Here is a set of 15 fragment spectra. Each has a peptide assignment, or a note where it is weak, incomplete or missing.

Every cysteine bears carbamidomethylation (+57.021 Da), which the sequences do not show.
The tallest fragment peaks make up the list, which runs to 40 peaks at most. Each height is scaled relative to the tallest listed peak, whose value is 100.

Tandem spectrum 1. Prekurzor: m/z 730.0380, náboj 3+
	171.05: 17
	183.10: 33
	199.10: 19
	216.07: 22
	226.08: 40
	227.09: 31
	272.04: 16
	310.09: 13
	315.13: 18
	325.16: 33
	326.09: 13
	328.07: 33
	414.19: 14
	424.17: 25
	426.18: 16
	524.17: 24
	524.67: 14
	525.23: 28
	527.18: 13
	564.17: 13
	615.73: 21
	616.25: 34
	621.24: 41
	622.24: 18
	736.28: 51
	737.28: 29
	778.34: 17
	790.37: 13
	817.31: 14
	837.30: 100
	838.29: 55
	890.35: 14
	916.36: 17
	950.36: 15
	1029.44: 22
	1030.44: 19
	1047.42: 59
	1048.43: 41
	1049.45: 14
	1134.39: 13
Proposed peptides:
* STTPQVVTPETPITN[Deamidated]GTTSQK: 85%
* other: 15%
Protein: Uncharacterized protein (Tery_3548, Q10YP0); Order taken from the database: S1-T11, T17-K21
Marked peaks: 171.05 b2-H2O+; 272.04 b3-H2O+; 524.17 y10++; 564.17 y5+; 621.24 y6+; 622.24 y6+ M+1; 736.28 y7+; 737.28 y7+ M+1; 837.30 y8+; 838.29 y8+ M+1; 950.36 y9+; 1029.44 y10-H2O+; 1047.42 y10+; 1048.43 y10+ M+1

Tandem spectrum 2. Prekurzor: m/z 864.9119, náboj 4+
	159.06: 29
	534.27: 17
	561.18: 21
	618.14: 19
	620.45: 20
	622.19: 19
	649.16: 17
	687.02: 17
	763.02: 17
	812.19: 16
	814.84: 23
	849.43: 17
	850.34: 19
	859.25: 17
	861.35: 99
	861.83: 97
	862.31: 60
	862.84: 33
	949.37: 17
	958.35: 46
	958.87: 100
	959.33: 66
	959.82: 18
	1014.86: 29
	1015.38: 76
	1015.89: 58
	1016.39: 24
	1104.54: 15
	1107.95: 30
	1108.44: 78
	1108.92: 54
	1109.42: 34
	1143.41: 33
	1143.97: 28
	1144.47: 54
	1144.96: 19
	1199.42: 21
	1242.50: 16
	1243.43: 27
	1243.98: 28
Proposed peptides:
* VGPM[Oxidation]NN[Deamidated]GDGLAQAWLGHPIFEDRDGEELFVR: 65%
* VGPM[Oxidation]N[Deamidated]NGDGLAQAWLGHPIFEDRDGEELFVR: 15%
* other: 20%
Marked peaks, taking the likeliest candidate: 159.06 Imm-W; 534.27 y4+; 561.18 y9++; 620.45 y15+++; 849.43 y7+; 859.25 b9+; 861.83 y14++; 958.87 y16++; 1015.38 y17++; 1108.44 y18++; 1143.41 y19++; 1242.50 b13+; 1243.43 y21++

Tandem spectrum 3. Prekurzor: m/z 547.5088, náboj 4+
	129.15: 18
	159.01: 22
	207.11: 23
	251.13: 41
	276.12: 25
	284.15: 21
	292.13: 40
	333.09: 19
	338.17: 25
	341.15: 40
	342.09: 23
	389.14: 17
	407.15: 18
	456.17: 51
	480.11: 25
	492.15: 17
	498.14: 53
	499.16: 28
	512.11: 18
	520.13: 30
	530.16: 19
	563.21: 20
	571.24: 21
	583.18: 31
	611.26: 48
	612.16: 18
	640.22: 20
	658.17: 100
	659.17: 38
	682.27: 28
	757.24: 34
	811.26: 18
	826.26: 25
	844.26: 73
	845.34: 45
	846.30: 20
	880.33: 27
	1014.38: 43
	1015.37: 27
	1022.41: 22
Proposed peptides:
* LHSCIAESFQGLSVSDN[Deamidated]GHK: 98%
Protein: DUF1868 domain-containing protein (Tery_0211, Q119X4); Order taken from the database: L1-H2, S8-Q10, G11-L12, H19-K20
Marked peaks: 251.13 b2+; 284.15 y2+; 338.17 b3+; 341.15 y3+; 456.17 y4+; 480.11 b4-H2O+; 498.14 b4+; 571.24 y5+; 611.26 b5+; 612.16 b5+ M+1; 640.22 y6-H2O+; 658.17 y6+; 659.17 y6+ M+1; 682.27 b6+; 757.24 y7+; 811.26 b7+; 826.26 y8-H2O+; 844.26 y8+; 880.33 b8-H2O+; 1014.38 y10+; 1015.37 y10+ M+1

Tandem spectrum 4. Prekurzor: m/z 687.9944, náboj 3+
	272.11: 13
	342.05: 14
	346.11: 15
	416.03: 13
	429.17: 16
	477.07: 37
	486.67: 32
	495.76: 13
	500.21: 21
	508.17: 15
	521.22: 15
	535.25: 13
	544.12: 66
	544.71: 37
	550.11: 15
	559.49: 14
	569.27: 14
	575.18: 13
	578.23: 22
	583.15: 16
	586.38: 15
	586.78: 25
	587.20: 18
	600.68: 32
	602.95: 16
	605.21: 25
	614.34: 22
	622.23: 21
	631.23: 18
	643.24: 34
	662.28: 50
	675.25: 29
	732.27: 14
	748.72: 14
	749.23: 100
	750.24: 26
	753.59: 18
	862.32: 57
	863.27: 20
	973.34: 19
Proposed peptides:
* DRLN[Deamidated]GGKDDDLLSGGASQDK: 90%
Order taken from the database: D1-R2, L3-N4, K7-D8, G15-A16, S17-K20
Marked peaks: 272.11 b2+; 429.17 b8++; 477.07 y4+; 486.67 b9++ or b14+++; 500.21 b4+; 535.25 b10-H2O++; 544.12 b10++; 587.20 y6-H2O+; 600.68 b11++; 605.21 y6+; 614.34 b6+; 662.28 y7+; 732.27 y8-NH3+; 749.23 y8+; 750.24 y8+ M+1; 753.59 y15++; 862.32 y9+; 863.27 y9+ M+1

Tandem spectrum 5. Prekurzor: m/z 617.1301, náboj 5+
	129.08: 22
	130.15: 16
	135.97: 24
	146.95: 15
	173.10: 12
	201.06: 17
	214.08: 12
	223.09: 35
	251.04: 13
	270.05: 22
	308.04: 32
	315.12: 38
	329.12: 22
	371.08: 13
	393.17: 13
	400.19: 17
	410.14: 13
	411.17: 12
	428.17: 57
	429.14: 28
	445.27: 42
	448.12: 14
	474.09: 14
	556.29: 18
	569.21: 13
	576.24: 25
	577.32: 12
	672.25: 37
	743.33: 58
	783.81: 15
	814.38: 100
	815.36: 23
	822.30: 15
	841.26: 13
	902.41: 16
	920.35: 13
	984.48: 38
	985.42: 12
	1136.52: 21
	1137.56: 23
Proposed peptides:
* KVTVQPGDTVTFKN[Deamidated]GMLQPHNVIFNPAK: 45%
* KVTVQPGDTVTFKNGMLQPHN[Deamidated]VIFNPAK: 10%
* other: 45%
Marked peaks, taking the likeliest candidate: 129.08 y1-H2O+; 146.95 y1+; 201.06 y2-NH3+; 315.12 y3+; 329.12 b3+; 400.19 a4+; 410.14 b4-H2O+; 428.17 b4+; 429.14 y4+; 556.29 b5+; 569.21 b16+++ or y10++; 576.24 y5+; 577.32 y5+ M+1; 672.25 y6-NH3+; 783.81 y14++; 841.26 y15++; 902.41 y8+; 1136.52 y10+

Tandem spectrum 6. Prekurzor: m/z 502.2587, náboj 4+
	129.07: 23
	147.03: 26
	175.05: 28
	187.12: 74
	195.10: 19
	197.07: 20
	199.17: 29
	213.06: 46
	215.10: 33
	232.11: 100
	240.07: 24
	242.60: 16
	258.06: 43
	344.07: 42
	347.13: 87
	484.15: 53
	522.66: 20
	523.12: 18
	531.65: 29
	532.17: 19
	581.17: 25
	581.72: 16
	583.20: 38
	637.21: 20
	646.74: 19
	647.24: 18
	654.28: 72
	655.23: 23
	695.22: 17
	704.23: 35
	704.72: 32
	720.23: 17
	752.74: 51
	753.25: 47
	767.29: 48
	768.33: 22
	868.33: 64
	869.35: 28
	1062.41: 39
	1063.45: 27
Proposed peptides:
* SSTIIPDMVGHTIAVHN[Deamidated]GR: 99%
Protein: Small ribosomal subunit protein uS19 (rpsS, Q110B1); Order taken from the database: S1-I5, G10-H11, G18-R19
Marked peaks: 147.03 a2+; 175.05 y1+ or b2+; 215.10 y2-NH3+; 232.11 y2+; 242.60 y4++; 258.06 b3-H2O+; 347.13 y3+; 484.15 y4+; 522.66 y10-H2O++; 531.65 y10++; 581.72 y11++; 583.20 y5+; 637.21 y6-NH3+; 646.74 y12++; 654.28 y6+; 655.23 y6+ M+1; 704.23 y13++; 752.74 y14++; 767.29 y7+; 768.33 y7+ M+1; 868.33 y8+; 869.35 y8+ M+1; 1062.41 y10+; 1063.45 y10+ M+1

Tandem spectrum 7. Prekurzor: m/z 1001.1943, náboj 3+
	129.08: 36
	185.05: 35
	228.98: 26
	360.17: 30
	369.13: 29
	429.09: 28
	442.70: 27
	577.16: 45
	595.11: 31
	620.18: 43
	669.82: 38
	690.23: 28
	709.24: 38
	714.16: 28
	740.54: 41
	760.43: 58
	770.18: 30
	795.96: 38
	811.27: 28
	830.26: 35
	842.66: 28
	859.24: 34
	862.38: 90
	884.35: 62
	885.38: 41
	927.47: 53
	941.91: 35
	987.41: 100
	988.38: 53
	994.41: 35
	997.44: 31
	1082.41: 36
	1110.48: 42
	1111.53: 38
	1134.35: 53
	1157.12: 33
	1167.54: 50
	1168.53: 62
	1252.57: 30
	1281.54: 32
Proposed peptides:
* VIRPSEAMLLGLTTN[Deamidated]GNM[Oxidation]VPLSIDSIKD: 65%
* VIRPSEAMLLGLTTNGN[Deamidated]M[Oxidation]VPLSIDSIKD: 15%
* VIRPSEAMLLGLTTNGNM[Oxidation]VPLSIDSIKD picked at isotope +1: 10%
Protein: Uncharacterized protein (Tery_4878, Q10VB6)
Marked peaks, taking the likeliest candidate: 185.05 a2+ or b3++; 369.13 b3+; 442.70 b8++; 577.16 y5+; 690.23 y6+; 760.43 y14++; 811.27 y15++; 884.35 b8+; 885.38 b8+ M+1; 987.41 y9+; 988.38 y9+ M+1; 997.44 b9+; 1110.48 b10+; 1167.54 b11+

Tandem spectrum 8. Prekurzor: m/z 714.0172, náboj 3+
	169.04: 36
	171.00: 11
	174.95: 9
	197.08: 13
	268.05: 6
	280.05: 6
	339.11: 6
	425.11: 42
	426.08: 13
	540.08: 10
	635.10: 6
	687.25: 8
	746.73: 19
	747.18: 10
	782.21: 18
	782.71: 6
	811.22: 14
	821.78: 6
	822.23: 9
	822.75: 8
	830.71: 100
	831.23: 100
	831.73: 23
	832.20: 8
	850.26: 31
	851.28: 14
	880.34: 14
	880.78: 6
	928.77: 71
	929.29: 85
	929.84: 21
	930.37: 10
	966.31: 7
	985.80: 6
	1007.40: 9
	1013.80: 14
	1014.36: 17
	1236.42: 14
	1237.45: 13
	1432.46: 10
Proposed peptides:
* LGLPVPAFSASLDYFDSYR with a sodium ion in place of a proton (+21.982 Da); the site is not settled: 90%
Protein: 6-phosphogluconate dehydrogenase, decarboxylating (Tery_1834, Q114I4)
Marked peaks: 171.00 b2+; 174.95 y1+; 425.11 y3+; 426.08 y3+ M+1; 540.08 y4+; 687.25 y5+; 746.73 y12++; 782.21 y13++; 821.78 y14-H2O++; 830.71 y14++; 850.26 y6+; 851.28 y6+ M+1; 880.34 y15++; 929.29 y16++; 985.80 y17++; 1014.36 y18++

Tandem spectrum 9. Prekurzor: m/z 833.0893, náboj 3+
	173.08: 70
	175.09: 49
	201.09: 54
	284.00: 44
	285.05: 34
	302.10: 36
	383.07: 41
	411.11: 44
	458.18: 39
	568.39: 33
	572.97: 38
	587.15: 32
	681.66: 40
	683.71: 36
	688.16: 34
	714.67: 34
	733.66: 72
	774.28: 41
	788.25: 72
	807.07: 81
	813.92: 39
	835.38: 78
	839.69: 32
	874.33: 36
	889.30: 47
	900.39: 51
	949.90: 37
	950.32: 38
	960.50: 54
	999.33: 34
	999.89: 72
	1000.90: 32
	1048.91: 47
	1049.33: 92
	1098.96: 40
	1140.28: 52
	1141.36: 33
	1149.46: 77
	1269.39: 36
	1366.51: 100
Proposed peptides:
* TVTVVVNDGNVDSNTATTTINIAR, carrying a sodium ion in place of a proton (+21.982 Da) at an undetermined site: 90%
Protein: Hemolysin-type calcium-binding region (Tery_3470, Q10YW4)
Marked peaks: 173.08 a2+; 175.09 y1+; 201.09 b2+; 302.10 b3+; 568.39 y5-H2O+; 788.25 y7+; 807.07 y15++; 835.38 y16++; 889.30 y8+; 950.32 y18++; 960.50 y9+; 999.89 y19++; 1049.33 y20++; 1098.96 y21++; 1149.46 y22++

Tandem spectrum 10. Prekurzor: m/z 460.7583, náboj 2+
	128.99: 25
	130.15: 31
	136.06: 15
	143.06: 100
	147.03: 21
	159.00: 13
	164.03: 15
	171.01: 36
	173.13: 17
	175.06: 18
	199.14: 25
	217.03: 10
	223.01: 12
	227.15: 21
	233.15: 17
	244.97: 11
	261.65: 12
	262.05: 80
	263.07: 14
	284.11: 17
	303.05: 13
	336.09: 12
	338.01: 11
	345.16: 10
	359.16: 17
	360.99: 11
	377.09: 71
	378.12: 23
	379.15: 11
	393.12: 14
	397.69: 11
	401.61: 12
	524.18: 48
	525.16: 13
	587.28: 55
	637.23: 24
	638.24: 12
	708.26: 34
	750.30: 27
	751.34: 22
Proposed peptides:
* AVILFN[Deamidated]DK: 95%
Protein: Uncharacterized protein (Tery_1809, Q114K8); Order taken from the database: A1-V2
Marked peaks: 128.99 y1-H2O+; 143.06 a2+; 147.03 y1+; 171.01 b2+; 262.05 y2+; 284.11 b3+; 377.09 y3+; 378.12 y3+ M+1; 524.18 y4+; 525.16 y4+ M+1; 637.23 y5+; 638.24 y5+ M+1; 750.30 y6+

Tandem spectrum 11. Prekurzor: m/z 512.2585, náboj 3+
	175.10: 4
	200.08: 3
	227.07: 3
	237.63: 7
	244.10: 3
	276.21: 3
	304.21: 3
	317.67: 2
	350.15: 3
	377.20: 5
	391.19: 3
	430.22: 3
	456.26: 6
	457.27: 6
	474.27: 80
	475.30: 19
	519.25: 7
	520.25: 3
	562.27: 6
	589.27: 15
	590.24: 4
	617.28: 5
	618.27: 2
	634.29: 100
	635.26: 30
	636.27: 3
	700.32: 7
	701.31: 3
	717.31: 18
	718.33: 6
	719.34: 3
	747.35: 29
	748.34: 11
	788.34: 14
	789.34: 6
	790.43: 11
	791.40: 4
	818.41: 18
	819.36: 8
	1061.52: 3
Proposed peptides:
* VGNWTGTSDVELTR: 40%
* other: 60%
Marked peaks: 175.10 y1+; 276.21 y2+; 457.27 b4+; 617.28 y5+; 618.27 y5+ M+1; 1061.52 y10-NH3+

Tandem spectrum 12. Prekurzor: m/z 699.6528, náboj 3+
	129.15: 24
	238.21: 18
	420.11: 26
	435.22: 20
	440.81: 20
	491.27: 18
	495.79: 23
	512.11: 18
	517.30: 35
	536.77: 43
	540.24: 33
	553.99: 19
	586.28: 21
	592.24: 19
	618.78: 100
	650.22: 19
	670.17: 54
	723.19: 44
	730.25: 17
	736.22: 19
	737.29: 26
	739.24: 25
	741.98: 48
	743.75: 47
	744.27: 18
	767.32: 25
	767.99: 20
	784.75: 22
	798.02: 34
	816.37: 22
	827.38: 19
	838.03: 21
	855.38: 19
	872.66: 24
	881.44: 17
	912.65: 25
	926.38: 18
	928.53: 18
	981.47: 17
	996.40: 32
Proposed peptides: unassigned

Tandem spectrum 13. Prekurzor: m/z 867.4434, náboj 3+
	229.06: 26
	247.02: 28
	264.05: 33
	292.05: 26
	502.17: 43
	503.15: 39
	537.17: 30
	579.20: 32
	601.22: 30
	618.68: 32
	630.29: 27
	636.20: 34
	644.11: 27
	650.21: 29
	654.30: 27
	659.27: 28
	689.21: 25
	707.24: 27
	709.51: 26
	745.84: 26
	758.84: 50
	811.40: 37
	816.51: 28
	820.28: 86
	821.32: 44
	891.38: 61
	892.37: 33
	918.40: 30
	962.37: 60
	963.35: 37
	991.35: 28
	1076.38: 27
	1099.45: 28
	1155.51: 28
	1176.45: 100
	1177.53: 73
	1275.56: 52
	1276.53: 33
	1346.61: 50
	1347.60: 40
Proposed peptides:
* QYIDVGIAEQHAVTLAAGLASEGMR: 99%
Protein: 1-deoxy-D-xylulose-5-phosphate synthase (dxs, Q10ZY2); Order taken from the database: Q1-Y2, I3-V5, G6-H11, T14-L15, G18-L19, E22-R25
Marked peaks: 247.02 y4++; 264.05 a2+; 292.05 b2+; 502.17 b4-H2O+; 579.20 y5+; 601.22 b5-H2O+; 650.21 y6+; 654.30 b12-H2O++; 659.27 b6-NH3+; 820.28 y8+; 821.32 y8+ M+1; 891.38 y9+; 892.37 y9+ M+1; 962.37 y10+; 963.35 y10+ M+1; 991.35 y20++; 1099.45 b10-H2O+; 1155.51 y23++; 1176.45 y12+; 1177.53 y12+ M+1; 1275.56 y13+; 1276.53 y13+ M+1; 1346.61 y14+; 1347.60 y14+ M+1

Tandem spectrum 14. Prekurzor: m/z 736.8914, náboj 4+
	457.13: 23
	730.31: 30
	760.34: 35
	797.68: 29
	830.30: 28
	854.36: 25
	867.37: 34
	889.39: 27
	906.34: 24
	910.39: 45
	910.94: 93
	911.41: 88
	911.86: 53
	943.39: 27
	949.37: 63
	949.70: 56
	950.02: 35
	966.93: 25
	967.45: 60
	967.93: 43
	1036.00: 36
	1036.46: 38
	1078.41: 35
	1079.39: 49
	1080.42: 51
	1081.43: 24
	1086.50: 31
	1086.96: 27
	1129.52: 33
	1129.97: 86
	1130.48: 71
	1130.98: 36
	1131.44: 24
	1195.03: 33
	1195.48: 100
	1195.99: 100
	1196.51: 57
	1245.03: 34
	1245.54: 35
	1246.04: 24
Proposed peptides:
* VN[Deamidated]GGQVMSTHIIARPHENLEYVLPIR: 65%
* VNGGQVMSTHIIARPHEN[Deamidated]LEYVLPIR: 30%
Protein: Carboxysome shell protein CcmK (ccmK, Q10XY1)
Marked peaks, taking the likeliest candidate: 457.13 b5+; 760.34 y6+; 830.30 y21+++; 854.36 y14++ or b23+++; 889.39 y7+; 906.34 b17-H2O++ or b17-NH3++; 910.39 y15++; 943.39 y25-H2O+++; 949.37 y25+++; 967.45 y16++; 1036.00 y17++; 1086.50 y18++; 1129.97 y19++; 1195.48 y20++; 1245.03 y21++; 1245.54 y10+

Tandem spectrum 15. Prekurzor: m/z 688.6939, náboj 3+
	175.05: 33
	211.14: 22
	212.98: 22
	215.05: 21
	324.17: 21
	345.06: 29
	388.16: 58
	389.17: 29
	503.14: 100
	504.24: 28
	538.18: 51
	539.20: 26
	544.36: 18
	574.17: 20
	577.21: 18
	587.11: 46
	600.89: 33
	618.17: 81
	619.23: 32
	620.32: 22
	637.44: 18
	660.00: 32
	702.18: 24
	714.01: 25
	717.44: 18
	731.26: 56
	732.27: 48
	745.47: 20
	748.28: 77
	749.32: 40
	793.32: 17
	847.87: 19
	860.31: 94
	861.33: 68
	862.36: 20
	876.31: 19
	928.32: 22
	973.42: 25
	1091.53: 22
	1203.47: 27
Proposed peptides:
* KFDFPIITEIEIDN[Deamidated]NVR: 85%
* KFDFPIITEIEIDNN[Deamidated]VR: 15%
Protein: Uncharacterized protein (Tery_2960, Q110F3); Order taken from the database: K1-F4, P5-I6, T8-E9, N15-V16
Marked peaks, taking the likeliest candidate: 175.05 y1+; 388.16 y3+; 503.14 y4+; 504.24 y4+ M+1; 538.18 b4+; 618.17 y5+; 619.23 y5+ M+1; 731.26 y6+; 748.28 b6+; 749.32 b6+ M+1; 860.31 y7+; 973.42 y8+; 1091.53 b9+; 1203.47 y10+

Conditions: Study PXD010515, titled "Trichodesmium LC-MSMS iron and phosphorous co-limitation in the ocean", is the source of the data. In terms of species, the sample is from Trichodesmium erythraeum IMS101. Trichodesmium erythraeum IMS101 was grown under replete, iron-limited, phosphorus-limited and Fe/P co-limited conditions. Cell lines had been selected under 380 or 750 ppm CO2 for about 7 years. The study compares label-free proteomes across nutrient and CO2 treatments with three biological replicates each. Experimental condition: strain: IMS101. Proteins were subjected to digestion with trypsin. These spectra were measured on Orbitrap Fusion. MS2 resolution: low (0.5 m/z tolerance).